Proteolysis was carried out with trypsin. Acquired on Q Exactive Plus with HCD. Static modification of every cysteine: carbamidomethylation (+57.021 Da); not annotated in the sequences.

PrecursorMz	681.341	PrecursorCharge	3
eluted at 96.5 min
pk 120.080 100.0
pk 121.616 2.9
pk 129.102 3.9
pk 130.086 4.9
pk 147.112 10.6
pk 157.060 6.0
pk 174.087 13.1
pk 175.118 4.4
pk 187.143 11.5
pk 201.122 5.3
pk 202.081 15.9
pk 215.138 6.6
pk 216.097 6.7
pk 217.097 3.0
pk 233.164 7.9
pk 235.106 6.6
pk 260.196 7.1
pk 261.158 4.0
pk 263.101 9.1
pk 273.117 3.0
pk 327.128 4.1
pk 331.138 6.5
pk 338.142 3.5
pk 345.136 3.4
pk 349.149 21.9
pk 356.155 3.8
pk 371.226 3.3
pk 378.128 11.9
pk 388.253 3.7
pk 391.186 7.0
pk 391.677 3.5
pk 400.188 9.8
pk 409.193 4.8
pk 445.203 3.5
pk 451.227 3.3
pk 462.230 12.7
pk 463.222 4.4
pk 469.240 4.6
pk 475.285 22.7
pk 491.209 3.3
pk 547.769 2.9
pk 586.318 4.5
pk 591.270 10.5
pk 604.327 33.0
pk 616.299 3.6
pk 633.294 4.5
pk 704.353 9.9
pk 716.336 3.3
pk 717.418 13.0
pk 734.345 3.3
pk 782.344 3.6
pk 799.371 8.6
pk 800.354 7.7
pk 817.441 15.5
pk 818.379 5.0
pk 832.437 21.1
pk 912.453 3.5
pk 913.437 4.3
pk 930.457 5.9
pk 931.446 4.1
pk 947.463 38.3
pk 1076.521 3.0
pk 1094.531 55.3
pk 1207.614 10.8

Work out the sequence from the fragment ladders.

For the precursor at m/z 681.341 in charge state 3+, the neutral mass is 2041.001 Da.

Here is the y series, read from the C-terminus and starting from water plus a proton (19.018):
y1 147.112: +128.094 = K
y2 260.196: +113.084 = L/I
y3 388.253: +128.057 = Q
y4 475.285: +87.032 = S
y5 604.327: +129.042 = E
y7 832.437: +228.110 = a gap consistent with D + L/I, or E + V, or M + P
y8 947.463: +115.026 = D
y9 1094.531: +147.068 = F
y10 1207.614: +113.083 = L/I
Delta (MH+ - last y): 834.39 = an open gap

Reading the b ions from the N-terminus, with a proton (1.007) as the start:
b2 202.081: +201.074 = a gap consistent with N + S
b3 349.149: +147.068 = F
b4 462.230: +113.081 = L/I
b6 633.294: +171.064 = a gap consistent with G + N
b7 734.345: +101.051 = T

Joining the ladders at b 734.345 and y 1207.614: 101.06 = T

These steps get as far as (201.074 Da)FL(171.064 Da)TTLFD(228.110 Da)ESQLK, leaving the gaps open. L is written for L/I.

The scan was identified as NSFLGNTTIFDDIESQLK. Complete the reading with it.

Gap 201.074 -> NS (201.075)
Gap 171.064 -> GN (171.064)
Gap 228.110 -> DI (228.111)
Peptide mass: 2041.000 Da (calculated).

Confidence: 99%
Annotated peaks:
120.080  imm. F
129.102  y1-H2O
130.086  y1-NH3
147.112  y1
174.087  a2
187.143  int(TI-CO)
202.081  b2
215.138  int(TI)
216.097  int(NT)
217.097  int(SF-H2O)
233.164  int(FL-CO)
235.106  int(SF)
260.196  y2
261.158  int(FL)
263.101  int(FD)
273.117  int(GNT)
327.128  int(ESQ-H2O)
331.138  b3-H2O
345.136  int(ESQ)
349.149  b3
371.226  y3-NH3
378.128  int(FDD)
388.253  y3
445.203  b4-NH3
462.230  b4
475.285  y4
491.209  int(IFDD)
547.769  y9²⁺
586.318  y5-H2O
604.327  y5
633.294  b6
716.336  b7-H2O
734.345  b7
832.437  y7
912.453  y16-NH3²⁺
930.457  b9-H2O
931.446  b9-NH3
947.463  y8
1076.521  y9-H2O
1094.531  y9
1207.614  y10